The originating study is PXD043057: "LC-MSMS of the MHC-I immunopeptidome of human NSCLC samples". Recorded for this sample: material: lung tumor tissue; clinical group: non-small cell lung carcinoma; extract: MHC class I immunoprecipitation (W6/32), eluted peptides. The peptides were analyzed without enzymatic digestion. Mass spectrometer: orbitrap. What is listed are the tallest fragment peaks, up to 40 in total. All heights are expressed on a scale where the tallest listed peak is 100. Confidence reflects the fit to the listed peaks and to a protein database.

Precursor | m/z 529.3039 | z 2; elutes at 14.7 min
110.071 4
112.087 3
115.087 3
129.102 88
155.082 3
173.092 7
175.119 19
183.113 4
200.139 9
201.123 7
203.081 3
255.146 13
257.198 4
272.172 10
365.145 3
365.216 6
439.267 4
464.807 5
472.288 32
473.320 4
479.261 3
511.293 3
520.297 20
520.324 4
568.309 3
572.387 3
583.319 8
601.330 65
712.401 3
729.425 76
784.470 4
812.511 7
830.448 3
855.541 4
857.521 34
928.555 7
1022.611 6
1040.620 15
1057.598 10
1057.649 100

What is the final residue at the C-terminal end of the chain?
R, that is, arginine.

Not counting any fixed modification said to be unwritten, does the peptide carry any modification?
None to report.

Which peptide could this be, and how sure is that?
EAKKESLPR
Assignment confidence: very strong, 99%

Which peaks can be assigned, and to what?
112.087 imm R-NH3
173.092 a_2+
175.119 y_1+
183.113 internal SL-H2O
200.139 internal AK
201.123 internal SL
255.146 y_2-NH3+
257.198 internal KK
272.172 y_2+
365.216 y_6++
439.267 b_4-H2O+
472.288 y_4+
520.297 parent-H2O++
568.309 b_5-H2O+
583.319 y_5-H2O+
601.330 y_5+
712.401 y_6-NH3+
729.425 y_6+
857.521 y_7+
928.555 y_8+
1057.598 parent+

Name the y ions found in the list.
y1, y2, y4, y5, y6, y7 and y8.